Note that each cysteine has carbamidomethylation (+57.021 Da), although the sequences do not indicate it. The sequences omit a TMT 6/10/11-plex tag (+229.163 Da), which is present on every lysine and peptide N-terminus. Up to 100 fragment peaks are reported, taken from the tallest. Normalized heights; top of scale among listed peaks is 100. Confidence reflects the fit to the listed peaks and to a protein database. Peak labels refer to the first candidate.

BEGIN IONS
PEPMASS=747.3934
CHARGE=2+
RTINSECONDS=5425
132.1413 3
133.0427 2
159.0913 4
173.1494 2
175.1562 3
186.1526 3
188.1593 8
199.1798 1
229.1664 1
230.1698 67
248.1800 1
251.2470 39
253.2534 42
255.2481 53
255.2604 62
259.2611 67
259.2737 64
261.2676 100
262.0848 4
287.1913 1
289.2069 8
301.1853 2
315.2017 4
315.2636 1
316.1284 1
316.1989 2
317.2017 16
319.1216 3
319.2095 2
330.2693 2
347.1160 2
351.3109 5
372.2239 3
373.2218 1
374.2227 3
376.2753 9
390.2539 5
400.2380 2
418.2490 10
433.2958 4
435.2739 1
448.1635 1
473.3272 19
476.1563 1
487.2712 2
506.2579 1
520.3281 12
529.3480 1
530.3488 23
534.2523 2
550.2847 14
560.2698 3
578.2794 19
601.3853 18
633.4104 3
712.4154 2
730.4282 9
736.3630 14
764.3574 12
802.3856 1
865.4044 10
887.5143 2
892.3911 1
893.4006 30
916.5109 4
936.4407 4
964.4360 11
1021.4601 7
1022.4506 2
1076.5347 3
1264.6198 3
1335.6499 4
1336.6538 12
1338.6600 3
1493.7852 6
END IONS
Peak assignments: 376.2753 is y1 +K, 473.3272 is y2 +P, 530.3488 is y3 +G, 601.3853 is y4 +A, 730.4282 is y5 +E, 916.5109 is y6 +W, 1076.5347 is y7 +C, 317.2017 is b1 +S, 418.2490 is b2 +T, 578.2794 is b3 +C, 764.3574 is b4 +W, 893.4006 is b5 +E, 964.4360 is b6 +A, 1021.4601 is b7 +G, 712.4154 is y5-H2O, 400.2380 is b2-H2O, 560.2698 is b3-H2O, 289.2069 is a1, 390.2539 is a2, 550.2847 is a3, 736.3630 is a4, 865.4044 is a5, 936.4407 is a6, 1493.7852 is precursor, 448.1635 is internal-TCW, 476.1563 is internal-CWE, 133.0427 is immonium C(cam), 159.0913 is immonium W, 230.1698 is intact tag
Shortlist:
#1 STCWEAGPK 0.99
Modified residues: only the fixed ones
Chemical formula: C60[13C]8H106N14[15N]2O19S
Error: -1.8 ppm
Explained intensity: 38%
Bond coverage: 8 of 8
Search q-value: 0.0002
Protein's organism: Mytilus galloprovincialis
Measured neutral mass: 1492.772 Da
Stretches of unproven order: none

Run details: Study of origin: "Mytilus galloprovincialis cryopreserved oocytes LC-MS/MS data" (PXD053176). Sample species: Mytilus galloprovincialis. The sample: material: oocytes; multiplexed conditions: seawater control, DMSO 1.5 M, ethylene glycol 1.5 M, each cryoprotectant with flash freezing or monitored slow freezing; fraction: 5. The enzyme used for digestion was trypsin. MS/MS acquired on LTQ Orbitrap Elite.